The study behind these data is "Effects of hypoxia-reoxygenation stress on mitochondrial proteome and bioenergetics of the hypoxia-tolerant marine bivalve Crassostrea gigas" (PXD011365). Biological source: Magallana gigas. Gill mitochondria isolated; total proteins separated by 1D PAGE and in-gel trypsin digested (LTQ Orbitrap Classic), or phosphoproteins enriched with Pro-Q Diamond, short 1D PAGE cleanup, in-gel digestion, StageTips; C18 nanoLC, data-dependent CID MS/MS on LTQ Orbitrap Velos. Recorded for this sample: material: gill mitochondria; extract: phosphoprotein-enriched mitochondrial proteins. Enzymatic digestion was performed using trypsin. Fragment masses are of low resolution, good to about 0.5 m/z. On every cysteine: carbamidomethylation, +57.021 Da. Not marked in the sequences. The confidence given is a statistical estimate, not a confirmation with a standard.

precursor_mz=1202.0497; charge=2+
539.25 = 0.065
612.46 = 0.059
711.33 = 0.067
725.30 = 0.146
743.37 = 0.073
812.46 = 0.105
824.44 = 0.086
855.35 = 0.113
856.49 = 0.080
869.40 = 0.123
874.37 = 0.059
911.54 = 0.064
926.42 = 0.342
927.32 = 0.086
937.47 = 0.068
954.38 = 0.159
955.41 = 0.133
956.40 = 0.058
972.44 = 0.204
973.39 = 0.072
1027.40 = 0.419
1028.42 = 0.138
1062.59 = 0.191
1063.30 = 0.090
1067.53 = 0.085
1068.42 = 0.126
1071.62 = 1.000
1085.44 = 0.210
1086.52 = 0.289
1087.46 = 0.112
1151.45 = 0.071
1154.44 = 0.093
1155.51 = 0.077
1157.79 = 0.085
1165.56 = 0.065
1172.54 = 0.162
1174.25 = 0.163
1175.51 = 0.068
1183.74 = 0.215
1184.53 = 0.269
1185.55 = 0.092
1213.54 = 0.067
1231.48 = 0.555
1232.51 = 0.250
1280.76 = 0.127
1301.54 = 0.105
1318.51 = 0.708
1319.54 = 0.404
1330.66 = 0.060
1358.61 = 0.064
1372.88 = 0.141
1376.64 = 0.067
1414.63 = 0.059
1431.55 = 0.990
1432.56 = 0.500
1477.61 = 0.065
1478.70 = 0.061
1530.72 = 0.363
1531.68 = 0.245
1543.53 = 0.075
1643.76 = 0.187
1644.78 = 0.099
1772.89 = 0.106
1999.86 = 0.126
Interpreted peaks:
| m/z | ion |
|---|---|
| 539.25 | y4 |
| 725.30 | y5 +W |
| 812.46 | y6 +S |
| 869.40 | y7 +G |
| 926.42 | y8 +G |
| 1027.40 | y9 +T |
| 1231.48 | y11 +GF |
| 1318.51 | y12 +S |
| 1431.55 | y13 +L |
| 1530.72 | y14 +V |
| 1643.76 | y15 +L |
| 1772.89 | y16 +E |
| 1071.62 | y20++ |
| 1151.45 | y21++ +C |
| 972.44 | b9 |
| 1085.44 | b10 +L |
| 1172.54 | b11 +S |
| 1376.64 | b13 +GF |
| 1477.61 | b14 +T |
| 1213.54 | y11-H2O |
| 1301.54 | y12-NH3 |
| 1414.63 | y13-NH3 |
| 1062.59 | y20-H2O++ |
| 743.37 | b7-NH3 |
| 855.35 | b8-H2O |
| 954.38 | b9-H2O |
| 1067.53 | b10-H2O |
| 1068.42 | b10-NH3 |
| 1154.44 | b11-H2O |
| 1358.61 | b13-H2O |
| 1999.86 | a19 |
| 856.49 | b8-H2O M+1 |
| 927.32 | y8 M+1 |
| 973.39 | b9 M+1 |
| 1028.42 | y9 M+1 |
| 1232.51 | y11 M+1 |
| 1319.54 | y12 M+1 |
| 1432.56 | y13 M+1 |
| 1478.70 | b14 M+1 |
| 1531.68 | y14 M+1 |
| 1644.78 | y15 M+1 |
Peptide: TCPSNAELVLSGFTGGSWYNDK
Estimated confidence: confident
Formula: C105H155N27O36S | Theoretical neutral mass: 2402.0849 Da | Matched intensity: 78% | Backbone bonds with an ion: 14 of 21 | Protein: Short-chain collagen C4 (CGI_10026803, K1QLB3) | Precursor neutral mass: 2402.085 Da | Order not fixed by the main ion series: P3-A6, G12-F13, Y19-K22